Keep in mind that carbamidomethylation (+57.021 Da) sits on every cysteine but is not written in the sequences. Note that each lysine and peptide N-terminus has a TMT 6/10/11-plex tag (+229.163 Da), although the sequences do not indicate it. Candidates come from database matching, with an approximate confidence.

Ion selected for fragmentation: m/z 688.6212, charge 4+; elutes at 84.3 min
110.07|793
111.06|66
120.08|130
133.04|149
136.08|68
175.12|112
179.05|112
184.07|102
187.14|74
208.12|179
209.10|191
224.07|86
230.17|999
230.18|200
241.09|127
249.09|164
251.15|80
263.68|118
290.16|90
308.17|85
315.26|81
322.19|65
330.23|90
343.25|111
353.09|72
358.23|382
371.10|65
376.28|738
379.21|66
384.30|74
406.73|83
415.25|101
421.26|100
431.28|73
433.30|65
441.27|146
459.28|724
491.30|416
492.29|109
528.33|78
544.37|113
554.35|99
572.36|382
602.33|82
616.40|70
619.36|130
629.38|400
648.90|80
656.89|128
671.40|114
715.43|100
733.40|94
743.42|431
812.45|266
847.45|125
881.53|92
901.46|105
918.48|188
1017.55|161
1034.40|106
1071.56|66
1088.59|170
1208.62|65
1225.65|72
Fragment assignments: 376.28: y1 +K, 491.30: y2 +D, 619.36: y3 +Q, 733.40: y4 +N, 847.45: y5 +N, 918.48: y6 +A, 1017.55: y7 +V, 1088.59: y8 +A, 1225.65: y9 +H, 358.23: b1 +Q, 459.28: b2 +T, 572.36: b3 +I, 629.38: b4 +G, 743.42: b5 +N, 812.45: b6 +S(-18.01), 602.33: y3-NH3, 901.46: y6-NH3, 1071.56: y8-NH3, 1208.62: y9-NH3, 441.27: b2-H2O, 554.35: b3-H2O, 330.23: a1, 431.28: a2, 544.37: a3, 715.43: a5, 184.07: int. NS(-18.01), 209.10: int. HA, 241.09: int. GNS(-18.01), 251.15: int. IH, 308.17: int. HAV, 322.19: int. IHA, 379.21: int. HAVA, 421.26: int. GLIH, 110.07: imm H, 133.04: imm C(cam), 230.17: tag ion
Rank 1: QTIGNS(-18.01)CGTIGLIHAVANNQDK
Est. probability: 0.85
Close rivals: anything else 0.15
Formula: C111[13C]8H197N33[15N]2O37S; Calculated mass: 2750.4539 Da; Explained intensity: 75%; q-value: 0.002; Source protein: Ubiquitin carboxyl-terminal hydrolase isozyme L1 (UCHL1, P09936); Residues: 84-105; Organism: Homo sapiens; Stretches of unproven order: C7-I13

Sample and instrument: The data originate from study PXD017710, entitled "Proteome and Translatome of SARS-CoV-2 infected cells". This sample is of Homo sapiens origin. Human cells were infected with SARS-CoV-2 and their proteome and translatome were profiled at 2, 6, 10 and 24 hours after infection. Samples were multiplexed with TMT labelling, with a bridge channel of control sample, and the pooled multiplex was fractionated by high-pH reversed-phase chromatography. Sample conditions: run type: fraction series; material: cells; fraction: 7. The protein sample was treated with trypsin for digestion. The measurements used Q Exactive HF as the mass spectrometer and HCD for fragmentation.